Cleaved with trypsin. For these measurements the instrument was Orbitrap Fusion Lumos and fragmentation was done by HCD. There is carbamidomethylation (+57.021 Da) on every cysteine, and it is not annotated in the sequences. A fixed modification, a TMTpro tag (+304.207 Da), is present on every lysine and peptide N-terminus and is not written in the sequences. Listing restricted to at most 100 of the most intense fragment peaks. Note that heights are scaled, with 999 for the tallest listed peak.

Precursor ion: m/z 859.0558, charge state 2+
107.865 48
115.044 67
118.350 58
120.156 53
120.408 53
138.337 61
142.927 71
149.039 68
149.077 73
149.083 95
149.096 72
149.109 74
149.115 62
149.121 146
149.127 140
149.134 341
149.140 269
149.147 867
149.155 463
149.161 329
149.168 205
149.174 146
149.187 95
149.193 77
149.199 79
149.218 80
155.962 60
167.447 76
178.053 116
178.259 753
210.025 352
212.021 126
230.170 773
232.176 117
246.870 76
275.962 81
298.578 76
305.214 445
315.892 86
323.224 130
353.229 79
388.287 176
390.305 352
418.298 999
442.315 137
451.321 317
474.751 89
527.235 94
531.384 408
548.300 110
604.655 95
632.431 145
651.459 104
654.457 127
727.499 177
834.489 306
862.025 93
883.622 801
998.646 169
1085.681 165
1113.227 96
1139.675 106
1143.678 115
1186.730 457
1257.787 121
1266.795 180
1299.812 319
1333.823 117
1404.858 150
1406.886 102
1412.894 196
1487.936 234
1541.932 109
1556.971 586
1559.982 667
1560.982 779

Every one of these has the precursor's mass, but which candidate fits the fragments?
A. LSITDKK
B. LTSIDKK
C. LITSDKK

C fits best. Matched fragment ions of the b and y series: 7 for A, 7 for B and 11 for C.

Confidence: very high
Marked peaks: {"305.214": "tag ion", "390.305": "a1", "418.298": "b1", "451.321": "y1", "531.384": "b2", "632.431": "b3", "834.489": "b5", "883.622": "y2", "998.646": "y3", "1085.681": "y4", "1186.730": "y5", "1266.795": "b6", "1299.812": "y6"}